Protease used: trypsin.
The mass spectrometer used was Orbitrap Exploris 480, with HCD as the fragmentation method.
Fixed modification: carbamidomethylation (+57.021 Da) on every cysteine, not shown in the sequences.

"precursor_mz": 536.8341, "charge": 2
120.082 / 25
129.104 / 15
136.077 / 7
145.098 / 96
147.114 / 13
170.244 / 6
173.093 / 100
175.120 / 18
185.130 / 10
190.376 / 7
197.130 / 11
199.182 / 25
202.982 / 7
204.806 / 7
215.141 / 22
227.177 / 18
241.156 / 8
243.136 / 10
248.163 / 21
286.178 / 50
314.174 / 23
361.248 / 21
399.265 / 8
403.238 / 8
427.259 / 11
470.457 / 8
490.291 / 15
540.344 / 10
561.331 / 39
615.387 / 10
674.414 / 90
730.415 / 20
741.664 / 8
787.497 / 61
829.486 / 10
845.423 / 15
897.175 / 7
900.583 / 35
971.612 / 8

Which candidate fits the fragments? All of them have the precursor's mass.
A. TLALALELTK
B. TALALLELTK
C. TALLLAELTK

Answer: C
Matched b and y fragment ions: 10 for A, 9 for B and 12 for C.

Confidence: confident, 99%
Annotation: 147.114 y1, 248.163 y2, 361.248 y3, 490.291 y4, 561.331 y5, 674.414 y6, 787.497 y7, 900.583 y8, 971.612 y9, 173.093 b2, 286.178 b3, 399.265 b4, 129.104 y1-H2O, 145.098 a2, 185.130 AL internal, 197.130 LT-H2O internal, 199.182 LL-CO internal, 215.141 LT internal, 227.177 LL internal, 243.136 EL internal, 314.174 LAE internal, 427.259 LLAE internal